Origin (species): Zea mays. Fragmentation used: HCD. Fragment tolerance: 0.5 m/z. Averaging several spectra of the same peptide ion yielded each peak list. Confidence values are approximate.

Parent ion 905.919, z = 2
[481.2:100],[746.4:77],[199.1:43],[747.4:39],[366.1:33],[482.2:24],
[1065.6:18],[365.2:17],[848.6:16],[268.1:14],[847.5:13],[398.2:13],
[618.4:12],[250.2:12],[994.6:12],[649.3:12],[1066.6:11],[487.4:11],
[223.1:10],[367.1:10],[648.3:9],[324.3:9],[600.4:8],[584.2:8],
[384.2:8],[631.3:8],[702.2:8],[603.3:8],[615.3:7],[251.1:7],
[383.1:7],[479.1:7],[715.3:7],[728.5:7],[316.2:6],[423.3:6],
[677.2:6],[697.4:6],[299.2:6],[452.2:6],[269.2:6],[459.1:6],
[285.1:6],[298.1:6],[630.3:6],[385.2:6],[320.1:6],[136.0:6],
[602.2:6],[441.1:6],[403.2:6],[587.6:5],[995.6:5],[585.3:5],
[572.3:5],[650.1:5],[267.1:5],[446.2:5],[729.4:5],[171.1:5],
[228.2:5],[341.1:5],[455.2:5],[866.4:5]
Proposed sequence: SYS(ph)TNLAFTPPEYLK
Reliability: 0.55
Alternative assignments: S(ph)YSTNLAFTPPEYLK (confidence 0.35); SYST(ph)NLAFTPPEYLK (confidence 0.05)
These differ only in where the modification sits.
Annotated peaks for the first candidate: 136.0 imm(Y), 223.1 a2, 320.1 b3-H3PO4, 423.3 y3, 615.3 b5-H2O, 631.3 y5-H2O, 648.3 b6-H3PO4, 649.3 y5, 650.1 y5 isotope, 697.4 y12 2+, 746.4 y6 or b6, 847.5 y7, 866.4 b8-H3PO4, 994.6 y8, 995.6 y8 isotope, 1065.6 y9, 1066.6 y9 isotope